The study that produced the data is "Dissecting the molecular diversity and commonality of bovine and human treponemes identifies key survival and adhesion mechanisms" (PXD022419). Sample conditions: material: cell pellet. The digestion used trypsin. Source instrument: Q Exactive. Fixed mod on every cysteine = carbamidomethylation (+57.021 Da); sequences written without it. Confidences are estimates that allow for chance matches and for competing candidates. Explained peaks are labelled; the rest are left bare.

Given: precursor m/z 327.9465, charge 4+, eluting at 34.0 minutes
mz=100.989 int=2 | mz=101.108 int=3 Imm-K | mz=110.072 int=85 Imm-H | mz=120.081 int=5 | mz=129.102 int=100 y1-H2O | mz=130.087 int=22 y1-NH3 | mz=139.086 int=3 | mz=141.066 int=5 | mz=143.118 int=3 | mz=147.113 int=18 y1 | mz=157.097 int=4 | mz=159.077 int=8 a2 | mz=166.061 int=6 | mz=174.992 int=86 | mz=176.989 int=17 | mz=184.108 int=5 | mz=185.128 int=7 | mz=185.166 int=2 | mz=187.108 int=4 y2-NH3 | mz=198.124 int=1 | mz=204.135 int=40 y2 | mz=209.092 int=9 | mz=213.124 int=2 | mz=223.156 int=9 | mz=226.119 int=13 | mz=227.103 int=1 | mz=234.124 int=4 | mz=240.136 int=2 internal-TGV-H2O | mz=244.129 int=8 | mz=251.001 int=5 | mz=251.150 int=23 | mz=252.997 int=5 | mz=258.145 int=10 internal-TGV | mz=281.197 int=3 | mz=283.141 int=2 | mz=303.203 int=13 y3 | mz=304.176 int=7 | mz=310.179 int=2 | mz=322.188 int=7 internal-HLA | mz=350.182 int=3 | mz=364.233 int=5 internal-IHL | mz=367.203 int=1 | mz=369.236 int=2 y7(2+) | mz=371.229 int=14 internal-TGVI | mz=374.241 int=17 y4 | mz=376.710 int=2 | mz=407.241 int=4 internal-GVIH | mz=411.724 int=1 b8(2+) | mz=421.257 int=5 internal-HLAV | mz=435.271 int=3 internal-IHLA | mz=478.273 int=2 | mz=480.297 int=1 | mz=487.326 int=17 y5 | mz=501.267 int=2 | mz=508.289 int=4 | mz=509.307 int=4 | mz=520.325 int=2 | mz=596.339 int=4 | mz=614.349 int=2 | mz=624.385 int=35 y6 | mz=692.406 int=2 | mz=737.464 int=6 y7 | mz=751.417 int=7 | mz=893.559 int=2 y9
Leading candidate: ADKTGVIHLAVGK [99%]
PTMs: none
Elemental formula: C58H101N17O17
Precursor mass error: +0.6 ppm
Explained intensity: 61%
Cleavages seen: 8 of 12
Precursor neutral mass: 1307.757 Da
Residues whose order the peaks leave open: A1-T4, G5-V6